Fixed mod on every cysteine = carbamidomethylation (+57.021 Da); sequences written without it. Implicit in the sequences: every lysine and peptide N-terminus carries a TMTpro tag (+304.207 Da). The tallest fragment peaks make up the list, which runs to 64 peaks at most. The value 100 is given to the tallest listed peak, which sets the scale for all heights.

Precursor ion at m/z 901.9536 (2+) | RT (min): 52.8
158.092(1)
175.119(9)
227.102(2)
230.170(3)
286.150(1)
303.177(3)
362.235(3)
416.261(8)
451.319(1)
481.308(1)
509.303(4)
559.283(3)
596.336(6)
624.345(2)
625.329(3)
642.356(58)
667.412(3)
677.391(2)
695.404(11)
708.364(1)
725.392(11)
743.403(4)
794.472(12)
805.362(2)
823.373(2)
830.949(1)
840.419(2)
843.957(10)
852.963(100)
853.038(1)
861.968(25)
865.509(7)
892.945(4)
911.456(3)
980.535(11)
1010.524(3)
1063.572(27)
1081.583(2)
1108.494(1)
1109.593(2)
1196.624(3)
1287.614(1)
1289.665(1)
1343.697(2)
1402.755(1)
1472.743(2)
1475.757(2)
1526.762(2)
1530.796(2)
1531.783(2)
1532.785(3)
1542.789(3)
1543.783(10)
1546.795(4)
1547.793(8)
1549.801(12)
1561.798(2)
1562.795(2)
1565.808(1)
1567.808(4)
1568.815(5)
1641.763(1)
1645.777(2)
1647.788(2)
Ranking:
  GFSVVADT(+79.97)PELQR (confidence 99%)
Formula: C70[13C]7H125N18[15N]2O27P
Calculated monoisotopic mass: 1801.8936 Da
Mass error: -0.5 ppm
Share of listed intensity explained: 72%
Explained peaks: 158.092 -> y1-NH3+ | 175.119 -> y1+ | 227.102 -> int. PE | 286.150 -> y2-NH3+ | 303.177 -> y2+ | 362.235 -> b1+ | 416.261 -> y3+ | 481.308 -> a2+ | 509.303 -> b2+ | 596.336 -> b3+ | 624.345 -> y5-H2O+ | 625.329 -> y5-NH3+ | 642.356 -> y5+ | 667.412 -> a4+ | 677.391 -> b4-H2O+ | 695.404 -> b4+ | 725.392 -> y6-H3PO4+ | 794.472 -> b5+ | 805.362 -> y6-H2O+ | 823.373 -> y6+ | 840.419 -> y7-H3PO4+ | 852.963 -> prec-H3PO4++ | 865.509 -> b6+ | 892.945 -> prec-H2O++ | 911.456 -> y8-H3PO4+ | 980.535 -> b7+ | 1010.524 -> y9-H3PO4+ | 1063.572 -> b8-H3PO4+ | 1108.494 -> y9+ | 1109.593 -> y10-H3PO4+ | 1196.624 -> y11-H3PO4+ | 1289.665 -> b10-H3PO4+ | 1343.697 -> y12-H3PO4+ | 1402.755 -> b11-H3PO4+ | 1530.796 -> b12-H3PO4+

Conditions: The sample under study is from Homo sapiens. Sample details: run type: fraction series; extract: Fe-NTA phosphopeptide enrichment; fraction: 8. Proteolytic enzyme: trypsin. Instrument: Orbitrap Ascend, HCD.